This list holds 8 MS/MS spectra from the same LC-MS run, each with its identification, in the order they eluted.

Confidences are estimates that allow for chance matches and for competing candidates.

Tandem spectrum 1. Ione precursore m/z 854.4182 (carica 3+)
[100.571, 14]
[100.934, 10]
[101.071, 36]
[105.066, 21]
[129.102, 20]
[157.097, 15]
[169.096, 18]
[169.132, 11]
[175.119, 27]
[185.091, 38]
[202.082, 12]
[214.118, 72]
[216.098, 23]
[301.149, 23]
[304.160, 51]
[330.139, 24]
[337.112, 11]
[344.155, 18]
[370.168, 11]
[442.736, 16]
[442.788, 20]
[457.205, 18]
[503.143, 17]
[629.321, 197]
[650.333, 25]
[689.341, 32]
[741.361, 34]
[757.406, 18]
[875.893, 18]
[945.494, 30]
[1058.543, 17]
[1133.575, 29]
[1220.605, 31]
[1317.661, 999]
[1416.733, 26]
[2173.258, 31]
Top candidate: VNSQQNSGQTTVPSSTTSKPVEER
Certainty: very likely, 90%
Bond coverage: 10 of 23 | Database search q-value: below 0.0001 | Residues the ladder does not order: V1-N2, Q4-T11, S15-T16, T17-K19, P20-E22
Fragment matches: 175.119: y(1)+; 304.160: y(2)+; 629.321: y(5)+; 945.494: y(8)+; 1133.575: y(10)+; 1220.605: y(11)+; 1317.661: y(12)+; 1416.733: y(13)+; 214.118: b(2)+; 301.149: b(3)+; 650.333: y(12)-H2O++; 157.097: int PS-CO; 185.091: int PS; 202.082: int NS; 216.098: int SQ; 330.139: int NSQ; 344.155: int SQQ; 101.071: Imm-Q

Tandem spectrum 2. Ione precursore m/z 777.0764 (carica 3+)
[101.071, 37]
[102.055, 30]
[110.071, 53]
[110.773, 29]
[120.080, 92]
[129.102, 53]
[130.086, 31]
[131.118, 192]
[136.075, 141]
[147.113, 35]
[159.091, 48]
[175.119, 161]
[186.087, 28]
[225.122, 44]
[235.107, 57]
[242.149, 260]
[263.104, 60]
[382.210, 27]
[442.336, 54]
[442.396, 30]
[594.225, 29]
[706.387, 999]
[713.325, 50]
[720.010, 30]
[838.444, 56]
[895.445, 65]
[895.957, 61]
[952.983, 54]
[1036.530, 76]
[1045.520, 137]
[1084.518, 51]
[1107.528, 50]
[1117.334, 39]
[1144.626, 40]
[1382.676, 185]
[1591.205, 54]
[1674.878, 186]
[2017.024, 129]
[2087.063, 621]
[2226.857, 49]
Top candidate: IQANIDAVLREPSTDPSYLAR
Certainty: very likely, 90%
Bond coverage: 5 of 20 | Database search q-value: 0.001 | Residues the ladder does not order: I1-Q2, N4-D6, A7-D15, P16-A20
Fragment matches: 175.119: y(1)+; 706.387: y(6)+; 1674.878: y(15)+; 2017.024: y(18)+; 242.149: b(2)+; 225.122: b(2)-NH3+; 186.087: int AN; 101.071: Imm-Q; 102.055: Imm-E; 136.075: Imm-Y

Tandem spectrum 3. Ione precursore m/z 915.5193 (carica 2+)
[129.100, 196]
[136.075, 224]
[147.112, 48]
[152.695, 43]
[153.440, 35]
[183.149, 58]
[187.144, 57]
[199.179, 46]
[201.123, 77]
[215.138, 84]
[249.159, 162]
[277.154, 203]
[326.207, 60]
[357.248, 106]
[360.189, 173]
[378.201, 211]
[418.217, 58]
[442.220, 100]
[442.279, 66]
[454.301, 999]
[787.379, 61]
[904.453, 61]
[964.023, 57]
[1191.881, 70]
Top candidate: LYTLVSDIKDLDPPIK
Certainty: very likely, 90%
Bond coverage: 5 of 15 | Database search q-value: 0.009 | Residues the ladder does not order: L1-Y2, L4-D12, P14-I15
Fragment matches: 147.112: y(1)+; 357.248: y(3)+; 454.301: y(4)+; 277.154: b(2)+; 378.201: b(3)+; 129.100: y(1)-H2O+; 360.189: b(3)-H2O+; 249.159: a(2)+; 187.144: int TL-CO; 215.138: int TL; 136.075: Imm-Y

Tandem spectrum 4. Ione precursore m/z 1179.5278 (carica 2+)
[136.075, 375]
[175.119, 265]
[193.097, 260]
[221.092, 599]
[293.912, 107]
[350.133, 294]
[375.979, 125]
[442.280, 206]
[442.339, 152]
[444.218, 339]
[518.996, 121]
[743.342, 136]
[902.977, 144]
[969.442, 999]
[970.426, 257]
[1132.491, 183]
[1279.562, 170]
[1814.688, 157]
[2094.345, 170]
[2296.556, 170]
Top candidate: GYEIELSDTAFYPEGGGQPGDR
Certainty: very likely, 90%
Bond coverage: 8 of 21 | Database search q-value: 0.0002 | Residues the ladder does not order: G1-Y2, I4-A10, P13-E14, G15-Q18, P19-D21
Fragment matches: 175.119: y(1)+; 444.218: y(4)+; 743.342: y(8)+; 969.442: y(10)+; 1132.491: y(11)+; 1279.562: y(12)+; 221.092: b(2)+; 350.133: b(3)+; 193.097: a(2)+; 136.075: Imm-Y

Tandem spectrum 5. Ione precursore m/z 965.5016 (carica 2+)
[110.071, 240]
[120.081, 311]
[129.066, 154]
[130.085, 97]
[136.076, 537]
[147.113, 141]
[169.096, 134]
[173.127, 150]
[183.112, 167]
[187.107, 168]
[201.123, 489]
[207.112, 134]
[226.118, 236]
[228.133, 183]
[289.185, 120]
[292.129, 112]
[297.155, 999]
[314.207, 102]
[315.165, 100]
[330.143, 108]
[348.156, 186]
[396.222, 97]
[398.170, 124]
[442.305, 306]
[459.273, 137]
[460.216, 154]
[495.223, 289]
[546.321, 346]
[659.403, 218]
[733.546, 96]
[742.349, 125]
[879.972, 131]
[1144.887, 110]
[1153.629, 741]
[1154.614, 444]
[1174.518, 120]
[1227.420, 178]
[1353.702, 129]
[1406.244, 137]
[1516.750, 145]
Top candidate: GAVSVYAEPSYFISGIAAK
Certainty: near certain, 99%
Bond coverage: 10 of 18 | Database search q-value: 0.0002 | Residues the ladder does not order: G1-A2, A7-E8, P9-F12, S14-I16
Fragment matches: 147.113: y(1)+; 289.185: y(3)+; 546.321: y(6)+; 659.403: y(7)+; 1153.629: y(11)+; 1353.702: y(13)+; 1516.750: y(14)+; 129.066: b(2)+; 228.133: b(3)+; 315.165: b(4)+; 130.085: y(1)-NH3+; 201.123: y(2)-NH3+; 297.155: b(4)-H2O+; 396.222: b(5)-H2O+; 169.096: int VS-H2O; 187.107: int VS; 330.143: int PSY-H2O; 348.156: int PSY; 398.170: int SYF; 495.223: int PSYF; 120.081: Imm-F; 136.076: Imm-Y

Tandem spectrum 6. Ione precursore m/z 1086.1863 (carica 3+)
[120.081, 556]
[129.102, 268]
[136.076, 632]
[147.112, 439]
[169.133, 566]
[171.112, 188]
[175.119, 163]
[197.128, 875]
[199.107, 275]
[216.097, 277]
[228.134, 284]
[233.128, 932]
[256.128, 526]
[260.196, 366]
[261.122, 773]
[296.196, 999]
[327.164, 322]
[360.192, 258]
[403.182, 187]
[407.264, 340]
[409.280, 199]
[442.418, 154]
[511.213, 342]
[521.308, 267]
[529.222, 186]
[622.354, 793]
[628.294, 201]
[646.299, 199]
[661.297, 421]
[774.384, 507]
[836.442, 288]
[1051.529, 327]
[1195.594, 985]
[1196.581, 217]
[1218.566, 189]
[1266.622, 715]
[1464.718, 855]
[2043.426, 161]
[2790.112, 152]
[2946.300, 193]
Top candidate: SSVESGVYPVVLSDSGDNPTAGSSQDVTNFLK
Certainty: very likely, 90%
Bond coverage: 12 of 31 | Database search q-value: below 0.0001 | Residues the ladder does not order: S1-E4, S5-V7, Y8-N18, P19-T20, G22-S23, S24-Q25, D26-V27
Fragment matches: 147.112: y(1)+; 260.196: y(2)+; 407.264: y(3)+; 521.308: y(4)+; 622.354: y(5)+; 836.442: y(7)+; 1051.529: y(9)+; 1195.594: y(11)+; 1266.622: y(12)+; 1464.718: y(14)+; 403.182: b(4)+; 646.299: b(7)+; 129.102: y(1)-H2O+; 256.128: b(3)-H2O+; 529.222: b(6)-H2O+; 628.294: b(7)-H2O+; 169.133: int PV-CO; 171.112: int PT-CO; 197.128: int PV; 199.107: int PT; 216.097: int SQ; 233.128: int YP-CO; 261.122: int YP; 296.196: int PVV; 327.164: int PTAG; 360.192: int VYP; 409.280: int PVVL; 120.081: Imm-F; 136.076: Imm-Y

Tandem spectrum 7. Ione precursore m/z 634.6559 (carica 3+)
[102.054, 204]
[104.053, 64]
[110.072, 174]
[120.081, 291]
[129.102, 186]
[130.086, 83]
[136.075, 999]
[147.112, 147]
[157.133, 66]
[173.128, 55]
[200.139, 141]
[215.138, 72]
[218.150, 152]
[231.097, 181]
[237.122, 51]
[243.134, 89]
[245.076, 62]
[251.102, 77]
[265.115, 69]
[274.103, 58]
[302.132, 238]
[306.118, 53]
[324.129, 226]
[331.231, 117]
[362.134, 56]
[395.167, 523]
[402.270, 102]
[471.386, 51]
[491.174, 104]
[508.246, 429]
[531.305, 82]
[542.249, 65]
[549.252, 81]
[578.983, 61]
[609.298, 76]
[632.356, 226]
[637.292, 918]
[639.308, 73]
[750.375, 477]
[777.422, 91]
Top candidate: ADHAIEILEDYTEAIAK
Certainty: near certain, 99%
Bond coverage: 11 of 16 | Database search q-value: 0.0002 | Residues the ladder does not order: A1-H3, L8-Y11
Fragment matches: 147.112: y(1)+; 218.150: y(2)+; 331.231: y(3)+; 402.270: y(4)+; 531.305: y(5)+; 632.356: y(6)+; 324.129: b(3)+; 395.167: b(4)+; 508.246: b(5)+; 637.292: b(6)+; 750.375: b(7)+; 129.102: y(1)-H2O+; 130.086: y(1)-NH3+; 200.139: y(2)-H2O+; 777.422: y(7)-H2O+; 306.118: b(3)-H2O+; 609.298: a(6)+; 215.138: int IE-CO; 231.097: int TE; 237.122: int YT-CO; 243.134: int IE; 245.076: int ED; 265.115: int YT; 302.132: int TEA; 102.054: Imm-E; 110.072: Imm-H; 136.075: Imm-Y

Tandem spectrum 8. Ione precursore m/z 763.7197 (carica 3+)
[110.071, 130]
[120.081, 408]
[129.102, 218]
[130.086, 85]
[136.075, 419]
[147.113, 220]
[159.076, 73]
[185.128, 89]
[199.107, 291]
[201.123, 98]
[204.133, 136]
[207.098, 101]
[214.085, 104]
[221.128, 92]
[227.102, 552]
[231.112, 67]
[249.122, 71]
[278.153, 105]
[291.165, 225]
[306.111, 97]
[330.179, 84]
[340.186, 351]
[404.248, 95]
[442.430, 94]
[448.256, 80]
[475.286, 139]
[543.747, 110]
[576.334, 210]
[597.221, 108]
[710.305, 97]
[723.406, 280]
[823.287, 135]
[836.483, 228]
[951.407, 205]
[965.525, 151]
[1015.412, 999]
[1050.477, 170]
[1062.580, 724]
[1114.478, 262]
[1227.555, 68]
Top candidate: TGM(+15.99)LSEHQDVLPELFTALSGK
Certainty: near certain, 99%
Bond coverage: 14 of 20 | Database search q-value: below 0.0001 | Residues the ladder does not order: T1-G2, L4-D9
Fragment matches: 147.113: y(1)+; 204.133: y(2)+; 291.165: y(3)+; 404.248: y(4)+; 475.286: y(5)+; 576.334: y(6)+; 723.406: y(7)+; 836.483: y(8)+; 965.525: y(9)+; 1062.580: y(10)+; 159.076: b(2)+; 306.111: b(3)+; 1015.412: b(9)+; 1114.478: b(10)+; 1227.555: b(11)+; 129.102: y(1)-H2O+; 130.086: y(1)-NH3+; 951.407: b(9)-CH4SO+; 1050.477: b(10)-CH4SO+; 185.128: int AL; 199.107: int PE-CO; 201.123: int LS; 221.128: int FT-CO; 227.102: int PE; 231.112: int FT-H2O; 249.122: int FT; 340.186: int LPE; 110.071: Imm-H; 120.081: Imm-F

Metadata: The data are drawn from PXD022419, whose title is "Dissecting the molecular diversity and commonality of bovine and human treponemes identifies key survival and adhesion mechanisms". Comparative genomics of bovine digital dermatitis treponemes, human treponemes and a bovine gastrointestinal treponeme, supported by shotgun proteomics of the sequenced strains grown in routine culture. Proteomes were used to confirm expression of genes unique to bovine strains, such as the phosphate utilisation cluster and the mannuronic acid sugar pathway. Experimental condition: material: cell pellet. Cleaved with trypsin. Mass spectrometer used: Q Exactive.